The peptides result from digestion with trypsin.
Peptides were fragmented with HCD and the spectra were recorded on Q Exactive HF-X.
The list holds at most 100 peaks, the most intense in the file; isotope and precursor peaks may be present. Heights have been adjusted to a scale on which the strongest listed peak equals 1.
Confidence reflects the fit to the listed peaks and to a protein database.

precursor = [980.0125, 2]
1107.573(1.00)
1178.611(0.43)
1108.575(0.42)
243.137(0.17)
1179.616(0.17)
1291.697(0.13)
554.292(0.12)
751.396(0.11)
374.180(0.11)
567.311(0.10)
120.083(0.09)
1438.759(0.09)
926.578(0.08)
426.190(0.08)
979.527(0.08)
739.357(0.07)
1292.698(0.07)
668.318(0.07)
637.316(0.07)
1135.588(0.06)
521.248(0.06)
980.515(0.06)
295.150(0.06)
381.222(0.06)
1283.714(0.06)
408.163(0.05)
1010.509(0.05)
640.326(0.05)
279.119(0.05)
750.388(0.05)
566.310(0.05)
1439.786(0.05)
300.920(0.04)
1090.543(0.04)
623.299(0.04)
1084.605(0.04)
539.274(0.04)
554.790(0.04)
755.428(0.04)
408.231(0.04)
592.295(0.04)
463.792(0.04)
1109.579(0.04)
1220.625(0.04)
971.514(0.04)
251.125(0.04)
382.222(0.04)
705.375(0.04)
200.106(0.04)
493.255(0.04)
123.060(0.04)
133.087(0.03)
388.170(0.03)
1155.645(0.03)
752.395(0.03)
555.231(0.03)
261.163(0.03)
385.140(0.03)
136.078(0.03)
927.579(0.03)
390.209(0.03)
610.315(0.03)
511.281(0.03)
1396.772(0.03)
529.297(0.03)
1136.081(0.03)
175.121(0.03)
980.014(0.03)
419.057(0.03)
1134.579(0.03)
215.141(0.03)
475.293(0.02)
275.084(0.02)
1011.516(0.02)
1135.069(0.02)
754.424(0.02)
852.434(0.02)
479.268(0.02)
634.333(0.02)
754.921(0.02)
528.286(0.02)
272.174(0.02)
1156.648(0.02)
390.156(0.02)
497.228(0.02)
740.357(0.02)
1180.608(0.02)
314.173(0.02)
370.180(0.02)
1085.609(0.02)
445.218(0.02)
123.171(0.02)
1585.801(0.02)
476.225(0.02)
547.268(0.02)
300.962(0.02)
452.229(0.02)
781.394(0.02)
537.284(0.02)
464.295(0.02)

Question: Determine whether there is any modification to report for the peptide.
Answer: No, there is none to report.

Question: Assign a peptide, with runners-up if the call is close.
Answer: {"LEMFFIAPPYIGQGYGR": 0.99}

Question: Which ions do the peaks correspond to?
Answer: 1107.573 (y10) | 1178.611 (y11) | 1108.575 (y10 iso1) | 243.137 (b2) | 1179.616 (y11 iso1) | 1291.697 (y12) | 554.292 (y10(2+)) | 374.180 (b3) | 120.083 (immonium F) | 1438.759 (y13) | 426.190 (MFF internal) | 1292.698 (y12 iso1) | 668.318 (b5) | 637.316 (y6) | 521.248 (b4) | 295.150 (FF internal) | 408.163 (EMF internal) | 1010.509 (y9) | 640.326 (a5) | 279.119 (MF internal) | 750.388 (y7) | 1090.543 (y10-NH3) | 539.274 (MFFI internal) | 554.790 (y10(2+) iso1) | 408.231 (FFI internal) | 1109.579 (y10 iso2) | 251.125 (MF-CO internal) | 493.255 (a4) | 555.231 (EMFF internal) | 261.163 (FI internal) | 136.078 (immonium Y) | 175.121 (y1) | 215.141 (a2) | 1011.516 (y9 iso1) | 852.434 (b7) | 479.268 (FFIA internal) | 528.286 (PPYIG internal) | 1585.801 (y14) | 452.229 (y4) | 781.394 (b6)

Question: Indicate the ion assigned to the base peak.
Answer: The peak at m/z 1107.573 is y10: the last 10 residues (PPYIGQGYGR), charge 1+.

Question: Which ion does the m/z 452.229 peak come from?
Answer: The ion y4 accounts for m/z 452.229: the last 4 residues (GYGR), charge 1+.

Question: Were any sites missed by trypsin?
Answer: None.